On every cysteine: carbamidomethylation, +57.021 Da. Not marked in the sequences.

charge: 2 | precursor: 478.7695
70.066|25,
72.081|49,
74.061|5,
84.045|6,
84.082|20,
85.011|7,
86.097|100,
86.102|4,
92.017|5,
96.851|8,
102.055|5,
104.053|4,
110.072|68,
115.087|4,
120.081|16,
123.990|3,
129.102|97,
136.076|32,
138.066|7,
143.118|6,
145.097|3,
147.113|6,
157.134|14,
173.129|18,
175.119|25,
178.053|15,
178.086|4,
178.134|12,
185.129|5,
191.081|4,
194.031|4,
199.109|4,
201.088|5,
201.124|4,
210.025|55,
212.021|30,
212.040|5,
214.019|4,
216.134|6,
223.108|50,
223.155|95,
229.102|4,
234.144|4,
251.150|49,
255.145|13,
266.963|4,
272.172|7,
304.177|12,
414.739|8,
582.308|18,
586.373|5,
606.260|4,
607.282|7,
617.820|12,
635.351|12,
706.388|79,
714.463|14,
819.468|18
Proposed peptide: HIAYSIPR, probability 99%
Modifications: none
Formula: C44H69N13O11
Calculated mass: 955.5240 Da
Intensity explained: 52%
Protein match: Putrescine/agmatine-binding protein (PA2592, Q9I0P5)
Residues: 260-267
Neutral mass: 955.524 Da
Marked peaks: 70.07 = imm(P), 86.10 = imm(L/I), 110.07 = imm(H), 136.08 = imm(Y), 157.13 = internal IA-28, 173.13 = internal SI-28, 175.12 = y1, 185.13 = internal IA, 201.12 = internal SI, 223.16 = a2, 251.15 = b2, 255.15 = y2-17, 272.17 = y2, 304.18 = b3-18, 635.35 = y5, 706.39 = y6, 819.47 = y7

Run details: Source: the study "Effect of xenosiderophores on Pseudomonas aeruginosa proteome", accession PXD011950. The sample analysed here came from Pseudomonas aeruginosa PAO1. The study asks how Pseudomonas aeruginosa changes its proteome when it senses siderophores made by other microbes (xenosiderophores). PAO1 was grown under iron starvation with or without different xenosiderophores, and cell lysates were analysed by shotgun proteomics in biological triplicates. Cells lysed by sonication; protein precipitated with ammonium acetate in methanol, reduced, alkylated and digested with trypsin; nanoLC-MS/MS on an EASY-nLC 1000 with a Q Exactive Plus, label-free shotgun proteomics. Conditions of this sample: strain: PAO1; material: cell lysate; medium: iron-starvation medium. Protease for the digest: trypsin.